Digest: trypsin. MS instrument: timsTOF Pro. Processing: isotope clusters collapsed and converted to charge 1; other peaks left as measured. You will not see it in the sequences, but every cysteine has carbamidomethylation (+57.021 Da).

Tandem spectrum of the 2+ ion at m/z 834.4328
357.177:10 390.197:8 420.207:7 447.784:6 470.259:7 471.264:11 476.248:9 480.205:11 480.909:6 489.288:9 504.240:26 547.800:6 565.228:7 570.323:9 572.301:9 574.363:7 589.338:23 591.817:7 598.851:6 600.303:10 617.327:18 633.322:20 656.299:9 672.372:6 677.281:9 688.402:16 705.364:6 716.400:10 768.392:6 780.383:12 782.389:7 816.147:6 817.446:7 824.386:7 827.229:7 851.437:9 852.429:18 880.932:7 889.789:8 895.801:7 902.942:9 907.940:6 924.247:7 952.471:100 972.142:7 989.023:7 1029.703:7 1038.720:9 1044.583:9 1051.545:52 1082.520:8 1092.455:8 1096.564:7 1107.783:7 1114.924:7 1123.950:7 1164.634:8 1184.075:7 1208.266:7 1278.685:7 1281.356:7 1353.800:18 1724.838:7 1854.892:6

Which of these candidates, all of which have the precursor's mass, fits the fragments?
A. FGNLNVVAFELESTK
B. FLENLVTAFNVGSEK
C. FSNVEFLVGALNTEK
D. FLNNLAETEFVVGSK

B - FLENLVTAFNVGSEK.

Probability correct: 0.99
Peak annotations:
mz,ion
420.207,y4+
633.322,y6+
780.383,y7+
851.437,y8+
952.471,y9+
1051.545,y10+
1164.634,y11+
1278.685,y12+
390.197,b3+
504.240,b4+
617.327,b5+
716.400,b6+
817.446,b7+
600.303,b5-NH3+
476.248,a4+
589.338,a5+
688.402,a6+
357.177,int LEN
470.259,int LENL